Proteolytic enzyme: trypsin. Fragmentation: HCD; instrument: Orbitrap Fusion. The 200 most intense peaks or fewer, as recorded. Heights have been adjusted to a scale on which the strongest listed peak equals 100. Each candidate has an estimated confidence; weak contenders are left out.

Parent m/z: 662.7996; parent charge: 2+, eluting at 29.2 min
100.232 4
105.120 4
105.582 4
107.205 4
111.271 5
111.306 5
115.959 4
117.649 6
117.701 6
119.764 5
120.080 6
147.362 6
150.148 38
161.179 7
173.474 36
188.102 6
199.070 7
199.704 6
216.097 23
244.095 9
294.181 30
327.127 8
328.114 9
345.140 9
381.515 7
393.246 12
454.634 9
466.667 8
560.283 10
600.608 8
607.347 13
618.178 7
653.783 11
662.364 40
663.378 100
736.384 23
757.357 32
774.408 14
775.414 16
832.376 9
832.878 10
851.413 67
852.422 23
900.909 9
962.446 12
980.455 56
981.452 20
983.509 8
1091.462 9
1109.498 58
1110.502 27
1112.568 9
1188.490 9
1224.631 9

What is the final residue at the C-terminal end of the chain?
K, lysine.

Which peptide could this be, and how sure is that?
1. TNEEDEDVVFK, 0.99

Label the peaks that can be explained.
imm(F) 120.080, a2 188.102, b2-NH3 199.070, b2 216.097, y2 294.181, b3-H2O 327.127, b3-NH3 328.114, b3 345.140, y3 393.246, y5 607.347, y6 736.384, y7 851.413, y7 M+1 852.422, y8-H2O 962.446, y8 980.455, y8 M+1 981.452, y9 1109.498, y9 M+1 1110.502

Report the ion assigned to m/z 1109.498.
It is y9 at m/z 1109.498: the last 9 residues (EEDEDVVFK), charge 1+.